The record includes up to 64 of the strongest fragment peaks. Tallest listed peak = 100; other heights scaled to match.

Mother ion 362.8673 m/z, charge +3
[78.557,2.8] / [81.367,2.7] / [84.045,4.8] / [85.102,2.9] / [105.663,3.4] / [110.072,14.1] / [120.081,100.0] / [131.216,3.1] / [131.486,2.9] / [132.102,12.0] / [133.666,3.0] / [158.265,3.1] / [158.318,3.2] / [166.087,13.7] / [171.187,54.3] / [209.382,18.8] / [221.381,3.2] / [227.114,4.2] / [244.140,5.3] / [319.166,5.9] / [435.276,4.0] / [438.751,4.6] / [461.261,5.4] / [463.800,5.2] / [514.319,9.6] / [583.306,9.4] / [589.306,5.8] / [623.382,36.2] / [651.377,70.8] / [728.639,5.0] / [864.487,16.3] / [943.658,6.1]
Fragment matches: 166.09 y1 +F; 514.32 b4; 651.38 b5 +H; 864.49 b7 +VN; 461.26 b8(2+) +G; 623.38 a5; 110.07 imm. H; 120.08 imm. F
Proposed sequence: MRILHVNGF (prob. 98%)
Formula: C49H79N15O11S
Precursor mass error: -0.3 ppm
Backbone bonds with an ion: 4 of 8
Order not fixed by the main ion series: M1-L4, V6-N7

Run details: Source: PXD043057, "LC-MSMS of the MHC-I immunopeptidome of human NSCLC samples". Source species: Homo sapiens. Sample conditions: material: lung tumor tissue; clinical group: non-small cell lung carcinoma; extract: MHC class I immunoprecipitation (W6/32), eluted peptides. The analysis was done without digesting the sample with a protease. Instrument for these spectra: orbitrap.